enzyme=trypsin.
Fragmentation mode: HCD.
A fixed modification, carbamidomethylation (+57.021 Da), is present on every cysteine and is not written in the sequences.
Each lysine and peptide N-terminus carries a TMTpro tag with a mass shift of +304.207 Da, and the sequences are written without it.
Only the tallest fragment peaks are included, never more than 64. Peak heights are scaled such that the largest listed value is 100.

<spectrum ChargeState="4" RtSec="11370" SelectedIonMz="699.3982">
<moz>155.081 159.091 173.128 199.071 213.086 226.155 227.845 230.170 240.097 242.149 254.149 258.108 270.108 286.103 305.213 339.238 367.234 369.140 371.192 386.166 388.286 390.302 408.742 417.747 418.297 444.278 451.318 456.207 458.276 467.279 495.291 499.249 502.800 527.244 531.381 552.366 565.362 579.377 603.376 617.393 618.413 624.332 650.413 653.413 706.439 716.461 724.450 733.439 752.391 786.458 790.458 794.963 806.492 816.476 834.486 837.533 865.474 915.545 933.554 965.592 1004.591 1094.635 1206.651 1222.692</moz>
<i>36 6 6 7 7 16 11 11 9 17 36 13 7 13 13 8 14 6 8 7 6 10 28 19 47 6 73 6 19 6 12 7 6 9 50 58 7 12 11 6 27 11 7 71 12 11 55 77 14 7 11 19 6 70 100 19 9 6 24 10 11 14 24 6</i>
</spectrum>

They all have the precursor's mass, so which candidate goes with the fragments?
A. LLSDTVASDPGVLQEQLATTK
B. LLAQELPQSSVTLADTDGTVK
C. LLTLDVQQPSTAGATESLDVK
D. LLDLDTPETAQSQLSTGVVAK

It is A, LLSDTVASDPGVLQEQLATTK.

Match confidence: almost certain, 99%
Peak assignments: 834.486 b5, 733.439 b4, 451.318 y1, 653.413 y3, 816.476 b5-18, 552.366 y2, 724.450 y4, 531.381 b2, 418.297 b1, 155.081 int. PG, 254.149 int. PGV, 618.413 b3, 1206.651 b9, 933.554 b6, 837.533 y5, 794.963 y12^2, 242.149 int. LQ, 367.234 int. PGVL, 1094.635 y7, 305.213 intact tag, 258.108 int. QE, 706.439 y4-18, 495.291 int. PGVLQ, 624.332 int. PGVLQE, 1004.591 b7, 965.592 y6, 390.302 a1, 240.097 int. QE-18, 371.192 int. LQE, 499.249 int. LQEQ, 213.086 int. DP, 386.166 int. QEQ, 270.108 int. DPG, 915.545 b6-18, 1222.692 y8, 806.492 a5